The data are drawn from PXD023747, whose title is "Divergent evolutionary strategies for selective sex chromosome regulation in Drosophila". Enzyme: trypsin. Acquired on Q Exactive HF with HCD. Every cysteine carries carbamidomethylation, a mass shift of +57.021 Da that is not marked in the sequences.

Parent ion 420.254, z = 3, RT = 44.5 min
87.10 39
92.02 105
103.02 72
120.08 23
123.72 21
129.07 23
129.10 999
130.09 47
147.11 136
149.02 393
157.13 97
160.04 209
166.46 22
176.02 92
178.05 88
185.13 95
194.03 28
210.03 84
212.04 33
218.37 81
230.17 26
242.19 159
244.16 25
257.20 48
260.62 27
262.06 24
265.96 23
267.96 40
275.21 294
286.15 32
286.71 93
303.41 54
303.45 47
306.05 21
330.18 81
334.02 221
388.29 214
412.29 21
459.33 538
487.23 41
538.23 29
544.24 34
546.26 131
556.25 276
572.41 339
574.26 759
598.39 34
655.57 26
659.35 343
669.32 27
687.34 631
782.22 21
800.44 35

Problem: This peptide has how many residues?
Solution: Residue count: 12.

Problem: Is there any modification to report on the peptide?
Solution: Negative.

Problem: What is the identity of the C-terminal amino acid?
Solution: Lysine [K].

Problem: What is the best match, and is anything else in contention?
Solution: ERGGSSLLAIKK (very strong)

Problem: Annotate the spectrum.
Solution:
ion	m/z
y(1)	147.11
y(2)	275.21
y(3)	388.29
y(4)	459.33
y(4)^2	230.17
y(5)	572.41
y(5)^2	286.71
b(2)	286.15
b(5)	487.23
b(6)	574.26
b(7)	687.34
y(1)-H2O	129.10
y(1)-NH3	130.09
y(2)-H2O	257.20
b(6)-H2O	556.25
a(6)	546.26
a(7)	659.35
int LA-CO	157.13
int LA	185.13
int IK	242.19

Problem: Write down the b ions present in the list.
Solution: b2, b5, b6 and b7.